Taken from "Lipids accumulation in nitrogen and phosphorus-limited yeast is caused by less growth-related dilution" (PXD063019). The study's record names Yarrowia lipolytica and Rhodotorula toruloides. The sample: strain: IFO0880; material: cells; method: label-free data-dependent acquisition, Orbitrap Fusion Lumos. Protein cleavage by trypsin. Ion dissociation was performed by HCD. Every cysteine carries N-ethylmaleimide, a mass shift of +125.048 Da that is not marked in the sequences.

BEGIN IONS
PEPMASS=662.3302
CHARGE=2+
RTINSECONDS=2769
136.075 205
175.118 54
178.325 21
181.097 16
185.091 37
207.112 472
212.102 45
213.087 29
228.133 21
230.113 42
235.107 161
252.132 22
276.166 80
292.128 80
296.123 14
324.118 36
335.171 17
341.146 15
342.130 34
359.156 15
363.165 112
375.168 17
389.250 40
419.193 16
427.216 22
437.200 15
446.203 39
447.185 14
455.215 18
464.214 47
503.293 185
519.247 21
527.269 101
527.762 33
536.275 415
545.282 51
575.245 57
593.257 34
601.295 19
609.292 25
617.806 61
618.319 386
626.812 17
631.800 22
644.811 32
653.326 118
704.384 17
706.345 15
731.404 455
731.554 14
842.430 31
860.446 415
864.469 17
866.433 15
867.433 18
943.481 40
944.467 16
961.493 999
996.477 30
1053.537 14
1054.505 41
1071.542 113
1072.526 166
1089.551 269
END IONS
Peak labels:
y1 175.12
y2 276.17
y3 389.25
y4 503.29
y5 618.32
y6 731.40
y7 860.45
y8 961.49
y9 1089.55
y9^2 545.28
y10^2 626.81
b2 235.11
b3 363.17
b4 464.21
b5 593.26
b6 706.35
y5-17 601.30
y7-18 842.43
y8-18 943.48
y8-17 944.47
y9-18 1071.54
y9-17 1072.53
y9-18^2 536.28
y10-18^2 617.81
b4-18 446.20
b4-17 447.19
b5-18 575.25
a2 207.11
a3 335.17
precursor-18^2 653.33
QT-18 internal 212.10
NL internal 228.13
QT internal 230.11
YQ internal 292.13
QTE-18 internal 341.15
QTE internal 359.16
Y immonium 136.08
Matches:
#1 AYQTEIDNLTR - 99%
Modifications: none; Molecular formula: C56H90N16O21; Precursor error: -0.6 ppm; Bonds covered: 10 of 10; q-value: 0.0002; Observed mass: 1322.646 Da; Order taken from the database: none